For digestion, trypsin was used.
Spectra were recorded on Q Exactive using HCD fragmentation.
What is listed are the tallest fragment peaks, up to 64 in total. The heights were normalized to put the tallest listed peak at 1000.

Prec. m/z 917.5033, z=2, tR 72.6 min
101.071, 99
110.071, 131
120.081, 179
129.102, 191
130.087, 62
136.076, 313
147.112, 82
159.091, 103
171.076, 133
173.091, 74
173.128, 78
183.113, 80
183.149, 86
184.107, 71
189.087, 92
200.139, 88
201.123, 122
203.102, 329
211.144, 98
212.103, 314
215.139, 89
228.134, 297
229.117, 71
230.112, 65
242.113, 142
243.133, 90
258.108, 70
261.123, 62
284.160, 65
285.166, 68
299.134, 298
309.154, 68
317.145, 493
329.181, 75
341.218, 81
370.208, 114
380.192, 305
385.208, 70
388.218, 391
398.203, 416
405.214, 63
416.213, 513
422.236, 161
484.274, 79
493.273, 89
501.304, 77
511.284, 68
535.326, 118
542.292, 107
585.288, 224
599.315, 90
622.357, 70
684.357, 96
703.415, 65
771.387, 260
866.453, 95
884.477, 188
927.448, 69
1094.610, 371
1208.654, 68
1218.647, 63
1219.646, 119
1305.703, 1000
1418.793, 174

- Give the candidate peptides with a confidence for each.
  * STAGVIPNPLLSVYSSTK (99%)

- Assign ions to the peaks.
  147.112 is y1; 585.288 is y5; 684.357 is y6; 771.387 is y7; 884.477 is y8; 1094.610 is y10; 1208.654 is y11; 1305.703 is y12; 1418.793 is y13; 189.087 is b2; 317.145 is b4; 416.213 is b5; 129.102 is y1-H2O; 130.087 is y1-NH3; 866.453 is y8-H2O; 171.076 is b2-H2O; 242.113 is b3-H2O; 299.134 is b4-H2O; 398.203 is b5-H2O; 511.284 is b6-H2O; 388.218 is a5; 173.091 is internal TA; 173.128 is internal LS-CO; 183.113 is internal LS-H2O; 183.149 is internal IP-CO; 184.107 is internal PN-CO; 201.123 is internal LS; 211.144 is internal IP; 212.103 is internal PN; 228.134 is internal AGV; 230.112 is internal TAG; 309.154 is internal PNP; 329.181 is internal TAGV; 341.218 is internal AGVI; 422.236 is internal IPNP; 535.326 is internal PNPLL; 622.357 is internal PNPLLS; 136.076 is imm Y

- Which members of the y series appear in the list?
  y1, y5, y6, y7, y8, y10, y11, y12 and y13.

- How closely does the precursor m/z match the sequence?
  theoretical_mz=917.5015; error=+2.0 ppm.

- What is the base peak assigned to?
  m/z 1305.703 is y12: the last 12 residues (PNPLLSVYSSTK), charge 1+.

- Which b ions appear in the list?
  b2, b4 and b5.